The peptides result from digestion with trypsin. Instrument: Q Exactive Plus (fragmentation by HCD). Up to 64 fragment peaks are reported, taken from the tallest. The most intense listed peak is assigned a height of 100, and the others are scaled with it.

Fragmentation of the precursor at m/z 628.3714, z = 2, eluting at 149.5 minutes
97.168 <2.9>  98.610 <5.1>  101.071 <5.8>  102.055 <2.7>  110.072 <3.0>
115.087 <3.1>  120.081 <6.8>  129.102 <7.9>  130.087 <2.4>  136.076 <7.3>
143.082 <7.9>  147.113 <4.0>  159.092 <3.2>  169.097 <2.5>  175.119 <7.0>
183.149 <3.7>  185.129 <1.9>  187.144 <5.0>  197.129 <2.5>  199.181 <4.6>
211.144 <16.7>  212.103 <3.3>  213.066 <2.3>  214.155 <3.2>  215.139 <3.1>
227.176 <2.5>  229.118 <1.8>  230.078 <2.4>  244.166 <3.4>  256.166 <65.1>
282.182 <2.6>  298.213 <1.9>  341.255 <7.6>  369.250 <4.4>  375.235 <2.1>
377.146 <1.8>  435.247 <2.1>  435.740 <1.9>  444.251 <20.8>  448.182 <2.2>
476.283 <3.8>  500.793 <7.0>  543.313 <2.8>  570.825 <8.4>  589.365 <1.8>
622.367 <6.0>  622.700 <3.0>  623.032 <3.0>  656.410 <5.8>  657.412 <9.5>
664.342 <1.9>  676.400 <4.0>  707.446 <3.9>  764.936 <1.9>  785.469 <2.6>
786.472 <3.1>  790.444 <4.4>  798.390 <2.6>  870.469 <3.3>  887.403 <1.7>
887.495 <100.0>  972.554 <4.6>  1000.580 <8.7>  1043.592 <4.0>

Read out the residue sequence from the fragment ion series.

The 2+ precursor at m/z 628.3714 corresponds to a neutral mass of 1254.728 Da.

y ions: C-terminus first, starting mass water plus a proton (19.018):
y1 175.119: +156.101 = R
y3 375.235: +200.116 = a gap, perhaps L/I + S, or T + V
y4 476.283: +101.048 = T
y5 589.365: +113.082 = L/I
y6 676.400: +87.035 = S
y7 790.444: +114.044 = N
y8 887.495: +97.051 = P
y9 1000.580: +113.085 = L/I
Between the last y ion and the whole peptide (MH+): 255.16 = a gap, perhaps R + V

We read the b series from the N-terminus, starting from a proton (1.007):
b2 143.082: +142.075 = a mass that would fit A + A
b3 256.166: +113.084 = L/I
b4 369.250: +113.084 = L/I

Together the steps give [gap 142.075]LLPNSLT[gap 200.116]R, with each open stretch written as its mass. Mass does not tell L from I, so L stands for either.

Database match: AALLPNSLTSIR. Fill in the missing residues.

- AA: calculated 142.074, observed 142.075
- SI: calculated 200.116, observed 200.116
Total: 1254.730 Da calculated, 1254.728 Da from the precursor.

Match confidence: 99%
Fragment assignments: 175.119 y1, 375.235 y3, 476.283 y4, 589.365 y5, 676.400 y6, 790.444 y7, 887.495 y8, 444.251 y8++, 1000.580 y9, 500.793 y9++, 143.082 b2, 256.166 b3, 369.250 b4, 870.469 y8-NH3, 435.247 y8-H2O++, 435.740 y8-NH3++, 115.087 a2, 341.255 a4, 183.149 LP-CO internal, 185.129 AL internal, 187.144 LT-CO internal, 197.129 LT-H2O internal, 199.181 LL-CO internal, 211.144 LP internal, 212.103 PN internal, 215.139 LT internal, 227.176 LL internal, 298.213 ALL internal